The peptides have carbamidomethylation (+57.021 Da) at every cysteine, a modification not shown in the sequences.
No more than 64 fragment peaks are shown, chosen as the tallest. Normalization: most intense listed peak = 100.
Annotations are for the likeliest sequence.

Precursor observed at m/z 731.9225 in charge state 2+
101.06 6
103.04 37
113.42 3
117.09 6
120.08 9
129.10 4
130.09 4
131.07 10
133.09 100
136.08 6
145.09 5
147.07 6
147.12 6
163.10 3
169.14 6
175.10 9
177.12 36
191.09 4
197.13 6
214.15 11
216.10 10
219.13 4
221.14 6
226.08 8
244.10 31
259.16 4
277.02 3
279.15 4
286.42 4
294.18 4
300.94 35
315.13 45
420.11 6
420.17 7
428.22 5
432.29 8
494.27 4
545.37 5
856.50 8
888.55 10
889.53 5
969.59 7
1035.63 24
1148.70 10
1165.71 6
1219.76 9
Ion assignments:
  147.12 y1 +K
  432.29 y4 +TAI
  545.37 y5 +L
  888.55 y8 +TEI
  1035.63 y9 +F
  1148.70 y10 +I
  1219.76 y11 +A
  244.10 b2 +NE
  315.13 b3 +A
  428.22 b4 +I
  129.10 y1-H2O
  130.09 y1-NH3
  226.08 b2-H2O
  216.10 a2
  120.08 F immonium
Best candidate: NEAIFTEILTAIK
How sure: 99%
Lower-ranked matches: -
Modifications: none | Calculated mass: 1461.8079 Da | Error: +15.4 ppm | Intensity explained: 34% | Cleavages seen: 7 of 12 | Protein match: DHH family phosphoesterase (CKN69_12335, A0A7Z8CWL4) | Location: 2-14 | Organism: Carnobacterium divergens | Order not shown by the fragments: N1-E2, T6-I8, T10-I12

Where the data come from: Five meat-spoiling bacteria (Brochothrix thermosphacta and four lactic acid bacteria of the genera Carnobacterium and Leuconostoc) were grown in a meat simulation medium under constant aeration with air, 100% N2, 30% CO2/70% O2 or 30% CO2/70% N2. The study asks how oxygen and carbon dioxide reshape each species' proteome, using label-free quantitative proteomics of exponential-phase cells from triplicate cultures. Recorded for this sample: material: bacterial cells; medium: meat simulation medium; time: exponential growth phase. The digesting enzyme was trypsin. The spectra come from Q Exactive HF-X, and fragmentation was by HCD.